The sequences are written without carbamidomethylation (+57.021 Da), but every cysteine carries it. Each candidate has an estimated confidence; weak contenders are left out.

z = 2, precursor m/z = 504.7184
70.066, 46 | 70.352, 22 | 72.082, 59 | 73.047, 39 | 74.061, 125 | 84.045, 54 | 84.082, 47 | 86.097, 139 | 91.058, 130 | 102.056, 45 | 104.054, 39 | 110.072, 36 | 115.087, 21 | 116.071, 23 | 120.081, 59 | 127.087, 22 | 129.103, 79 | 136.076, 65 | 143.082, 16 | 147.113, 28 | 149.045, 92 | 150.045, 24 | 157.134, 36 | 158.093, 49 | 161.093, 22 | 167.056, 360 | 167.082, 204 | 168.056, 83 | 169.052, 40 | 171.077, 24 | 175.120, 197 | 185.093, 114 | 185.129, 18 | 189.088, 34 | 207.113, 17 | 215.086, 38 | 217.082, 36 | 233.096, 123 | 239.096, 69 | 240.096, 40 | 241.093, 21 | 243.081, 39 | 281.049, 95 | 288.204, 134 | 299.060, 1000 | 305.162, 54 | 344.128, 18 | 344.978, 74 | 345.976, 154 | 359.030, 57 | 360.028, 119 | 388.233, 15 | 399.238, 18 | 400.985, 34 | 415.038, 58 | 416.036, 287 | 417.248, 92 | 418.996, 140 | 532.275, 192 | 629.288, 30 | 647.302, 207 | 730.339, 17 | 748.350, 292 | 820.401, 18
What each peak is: y1 +R (175.120); y2 +L (288.204); y3 +E (417.248); y4 +D (532.275); y5 +D (647.302); y6 +T (748.350); y1-NH3 (158.093); y3-H2O (399.238); y5-H2O (629.288); y6-H2O (730.339); b2-H2O (243.081); b3-H2O (344.128); a1 (102.056); a2 (233.096); Imm-T (74.061); Imm-E-H2O (84.045); Imm-L/I (86.097); Imm-M (104.054)
Putative IDs:
- EMTDDELR - 99%
Error: -0.7 ppm; Intensity explained: 31%; Bond coverage: 6 of 7; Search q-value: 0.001

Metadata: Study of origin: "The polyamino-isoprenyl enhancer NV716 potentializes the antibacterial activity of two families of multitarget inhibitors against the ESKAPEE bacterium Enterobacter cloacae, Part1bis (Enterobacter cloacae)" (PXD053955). Sample source (organism): Enterobacter cloacae. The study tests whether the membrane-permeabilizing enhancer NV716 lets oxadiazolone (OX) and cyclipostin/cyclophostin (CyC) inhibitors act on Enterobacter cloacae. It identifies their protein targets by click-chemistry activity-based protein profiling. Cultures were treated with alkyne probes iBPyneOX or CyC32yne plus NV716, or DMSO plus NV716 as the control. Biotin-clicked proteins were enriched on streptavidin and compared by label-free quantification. Experimental condition: strain: ATCC 23355; material: cell lysate; extract: streptavidin enrichment of click-labelled proteins. Protein digestion was performed with trypsin. The instrument used was Q Exactive Plus. The software merged each recognised isotope cluster into one peak at charge 1.